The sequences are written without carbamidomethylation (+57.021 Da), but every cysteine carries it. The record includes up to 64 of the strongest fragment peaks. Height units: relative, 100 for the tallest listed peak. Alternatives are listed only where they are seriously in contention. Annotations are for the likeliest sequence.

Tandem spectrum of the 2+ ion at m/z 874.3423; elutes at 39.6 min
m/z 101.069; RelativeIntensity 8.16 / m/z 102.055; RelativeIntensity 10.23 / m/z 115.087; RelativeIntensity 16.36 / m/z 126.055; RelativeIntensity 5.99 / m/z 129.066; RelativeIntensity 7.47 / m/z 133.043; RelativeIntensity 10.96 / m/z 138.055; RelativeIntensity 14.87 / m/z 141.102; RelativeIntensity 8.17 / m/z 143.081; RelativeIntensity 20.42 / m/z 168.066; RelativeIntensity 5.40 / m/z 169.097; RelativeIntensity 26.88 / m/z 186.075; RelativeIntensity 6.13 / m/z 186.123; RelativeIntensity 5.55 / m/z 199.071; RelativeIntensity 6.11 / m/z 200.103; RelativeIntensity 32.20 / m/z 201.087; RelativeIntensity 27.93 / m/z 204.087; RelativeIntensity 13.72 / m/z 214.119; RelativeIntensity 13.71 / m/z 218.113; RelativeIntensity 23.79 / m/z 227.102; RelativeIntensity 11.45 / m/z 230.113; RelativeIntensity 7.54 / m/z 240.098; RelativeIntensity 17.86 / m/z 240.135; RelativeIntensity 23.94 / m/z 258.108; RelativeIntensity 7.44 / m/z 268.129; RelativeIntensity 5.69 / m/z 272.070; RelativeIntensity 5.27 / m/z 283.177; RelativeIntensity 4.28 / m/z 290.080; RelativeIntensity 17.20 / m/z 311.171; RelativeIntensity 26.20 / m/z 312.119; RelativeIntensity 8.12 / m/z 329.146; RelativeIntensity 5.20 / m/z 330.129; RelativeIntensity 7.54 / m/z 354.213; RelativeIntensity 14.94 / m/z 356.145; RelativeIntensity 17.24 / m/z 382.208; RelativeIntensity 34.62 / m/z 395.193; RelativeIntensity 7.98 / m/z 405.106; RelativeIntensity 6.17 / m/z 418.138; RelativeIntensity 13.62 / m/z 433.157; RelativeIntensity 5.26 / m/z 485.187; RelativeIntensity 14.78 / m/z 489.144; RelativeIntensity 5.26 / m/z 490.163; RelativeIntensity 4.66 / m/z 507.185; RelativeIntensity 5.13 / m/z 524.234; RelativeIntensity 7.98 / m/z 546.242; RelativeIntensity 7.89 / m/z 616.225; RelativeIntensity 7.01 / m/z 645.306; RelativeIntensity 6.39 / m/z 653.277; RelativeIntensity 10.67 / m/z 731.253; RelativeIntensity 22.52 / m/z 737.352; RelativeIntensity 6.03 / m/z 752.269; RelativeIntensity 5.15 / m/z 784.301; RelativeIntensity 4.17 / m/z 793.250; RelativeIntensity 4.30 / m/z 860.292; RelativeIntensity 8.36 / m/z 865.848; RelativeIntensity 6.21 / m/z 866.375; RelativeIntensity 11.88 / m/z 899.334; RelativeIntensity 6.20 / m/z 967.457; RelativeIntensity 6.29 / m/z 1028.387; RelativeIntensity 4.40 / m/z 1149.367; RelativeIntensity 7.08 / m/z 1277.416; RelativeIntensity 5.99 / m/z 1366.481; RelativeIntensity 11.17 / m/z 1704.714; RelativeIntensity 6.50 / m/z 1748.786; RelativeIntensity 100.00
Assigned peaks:
ion	m/z
b5	382.208
y2-18	200.103
y2-17	201.087
b4	311.171
int(AAP)	240.135
y2	218.113
int(PEEEMD)	731.253
b2	143.081
int(PEE)	356.145
a2	115.087
a5	354.213
int(PEEE)	485.187
b3	214.119
int(CEQ)	418.138
y11	1366.481
imm. C(cam)	133.043
int(PAPEEE)	653.277
imm. E	102.055
imm. Q	101.069
int(PAPE)	395.193
int(PAPEE)	524.234
y3-17	330.129
int(PEEEM)	616.225
int(DEC)	405.106
b8	737.352
a3	186.123
y3-18	329.146
y4	507.185
y4-17	490.163
a4	283.177
First choice: AAAPAPEEEMDECEQA, probability 0.99
Modifications: only the fixed ones; Formula: C69H106N18O31S2; Monoisotopic mass: 1746.6713 Da; Precursor error: -0.7 ppm; Bonds covered: 7 of 15; From protein: Elongation factor 1-gamma (Eef1g, Q9D8N0); Protein positions: 254-269; Species: Mus musculus; Order not shown by the fragments: P6-E8, E9-E12, C13-E14, Q15-A16

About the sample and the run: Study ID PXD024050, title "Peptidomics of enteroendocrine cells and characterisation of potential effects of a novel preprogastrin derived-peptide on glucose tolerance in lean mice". The material is from Mus musculus. No protease was used to prepare these peptides. Note that the instrument was Q Exactive.